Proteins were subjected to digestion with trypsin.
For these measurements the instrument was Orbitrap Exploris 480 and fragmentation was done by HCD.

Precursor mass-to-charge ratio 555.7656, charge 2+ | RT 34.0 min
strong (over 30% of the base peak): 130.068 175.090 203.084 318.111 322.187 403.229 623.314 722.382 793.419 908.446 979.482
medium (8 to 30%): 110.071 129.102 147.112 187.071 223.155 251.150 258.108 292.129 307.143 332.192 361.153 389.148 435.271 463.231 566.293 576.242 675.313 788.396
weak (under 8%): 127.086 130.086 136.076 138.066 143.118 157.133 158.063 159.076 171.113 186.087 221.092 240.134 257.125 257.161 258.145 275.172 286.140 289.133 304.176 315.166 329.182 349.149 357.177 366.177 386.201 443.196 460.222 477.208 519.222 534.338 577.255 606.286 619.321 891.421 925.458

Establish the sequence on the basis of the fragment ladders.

The precursor at m/z 555.7656 with charge 2+ has a neutral mass of 1109.517 Da.

y ions in order from the C-terminus, measured from water plus a proton (19.018):
y1 147.112: +128.094 = K
y2 275.172: +128.060 = Q
y3 332.192: +57.020 = G
y4 403.229: +71.037 = A
y5 566.293: +163.064 = Y
y6 623.314: +57.021 = G
y7 722.382: +99.068 = V
y8 793.419: +71.037 = A
y9 908.446: +115.027 = D
y10 979.482: +71.036 = A
From the last y ion to the intact peptide (MH+): 131.04 = M

From the N-terminus, the b series, with one proton (1.007) as its origin:
b2 203.084: +202.077 = a gap (could be A + M, or D + S, or T + T, in either order)
b3 318.111: +115.027 = D
b4 389.148: +71.037 = A

For the matched peptide, MADAVGYAGQK, the calculated mass is 1109.518 Da.

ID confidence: very high
What each peak is: 129.10 is y1-H2O, 130.09 is y1-NH3, 136.08 is immonium Y, 143.12 is int AV-CO, 147.11 is y1, 159.08 is int AD-CO, 171.11 is int AV, 175.09 is a2, 186.09 is int GQ, 187.07 is int AD, 203.08 is b2, 221.09 is int GY, 257.13 is int AGQ, 257.16 is y2-H2O, 258.11 is int ADA, 258.15 is y2-NH3, 275.17 is y2, 286.14 is int DAV, 292.13 is int GYA, 315.17 is y3-NH3, 318.11 is b3, 332.19 is y3, 349.15 is int GYAG, 357.18 is int ADAV, 361.15 is a4, 386.20 is y4-NH3, 389.15 is b4, 403.23 is y4, 566.29 is y5, 606.29 is y6-NH3, 623.31 is y6, 722.38 is y7, 793.42 is y8, 891.42 is y9-NH3, 908.45 is y9, 979.48 is y10
Apparently also in the isolation window: ALHIVGPDC[+57.0215]K (2+, m/z 555.29): 307.14 is y2, 322.19 is b3, 435.27 is b4, 519.22 is y4, 534.34 is b5, 576.24 is y5, 675.31 is y6, 788.40 is y7, 925.46 is y8